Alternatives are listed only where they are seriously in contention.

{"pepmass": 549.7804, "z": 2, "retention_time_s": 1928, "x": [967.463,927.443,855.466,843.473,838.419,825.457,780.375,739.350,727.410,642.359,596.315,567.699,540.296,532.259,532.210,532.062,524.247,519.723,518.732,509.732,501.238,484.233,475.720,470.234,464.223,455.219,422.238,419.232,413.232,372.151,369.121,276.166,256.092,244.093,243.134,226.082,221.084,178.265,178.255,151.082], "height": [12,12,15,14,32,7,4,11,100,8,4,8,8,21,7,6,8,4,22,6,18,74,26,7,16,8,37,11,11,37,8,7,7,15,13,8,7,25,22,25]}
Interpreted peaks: 727.41 = y6; 855.47 = y7 +Q; 244.09 = b2 +NE; 372.15 = b3 +Q; 739.35 = b6 +PNR; 838.42 = b7 +V; 967.46 = b8 +E; 484.23 = b8^2; 243.13 = y2-H2O; 419.23 = y7-H2O^2; 226.08 = b2-H2O; 475.72 = b8-NH3^2; 596.32 = internal-PNRVE
Top candidate: NEQPNRVEI
Chance of being right: 99%
PTMs: none | Error: -0.3 ppm | Explained intensity: 52% | Backbone bonds with an ion: 5 of 8 | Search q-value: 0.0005

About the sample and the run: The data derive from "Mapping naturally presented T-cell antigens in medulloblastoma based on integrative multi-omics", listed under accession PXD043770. Sample from Homo sapiens. No protease step here; the peptides were measured undigested. Data were collected with CID fragmentation on Orbitrap Fusion Lumos.